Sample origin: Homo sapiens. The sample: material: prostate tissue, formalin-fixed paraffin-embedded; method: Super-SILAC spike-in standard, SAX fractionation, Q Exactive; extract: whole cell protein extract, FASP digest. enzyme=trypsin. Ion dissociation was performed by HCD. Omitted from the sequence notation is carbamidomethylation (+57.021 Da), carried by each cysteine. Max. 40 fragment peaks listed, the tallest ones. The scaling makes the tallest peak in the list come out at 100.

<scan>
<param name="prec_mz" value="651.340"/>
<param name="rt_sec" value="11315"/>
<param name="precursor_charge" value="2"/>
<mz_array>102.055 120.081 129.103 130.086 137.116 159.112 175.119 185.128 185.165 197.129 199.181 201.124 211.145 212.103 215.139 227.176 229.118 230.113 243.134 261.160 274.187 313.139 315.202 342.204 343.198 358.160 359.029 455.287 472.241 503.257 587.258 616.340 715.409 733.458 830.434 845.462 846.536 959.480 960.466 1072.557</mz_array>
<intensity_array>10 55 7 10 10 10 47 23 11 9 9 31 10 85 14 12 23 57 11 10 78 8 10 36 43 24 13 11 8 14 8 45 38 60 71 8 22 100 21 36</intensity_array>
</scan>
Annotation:
175.12  y1
274.19  y2
503.26  y4
616.34  y5
715.41  y6
830.43  y7
959.48  y8
1072.56  y9
230.11  b2
343.20  b3
472.24  b4
212.10  b2-H2O
315.20  a3
215.14  internal IE-CO
243.13  internal IE
342.20  internal VIE
358.16  internal IED
102.06  imm(E)
Putative peptide: [Carbamyl]-SVIEDVINDVR [almost certain]
Modifications: carbamylation on the N-terminus | Chemical formula: C54H92N16O21 | Protein match: Transcription initiation factor IIA subunit 1 (GTF2A1, P52655) | Precursor neutral mass: 1300.665 Da | Residues whose order the peaks leave open: S1-V2, N8-D9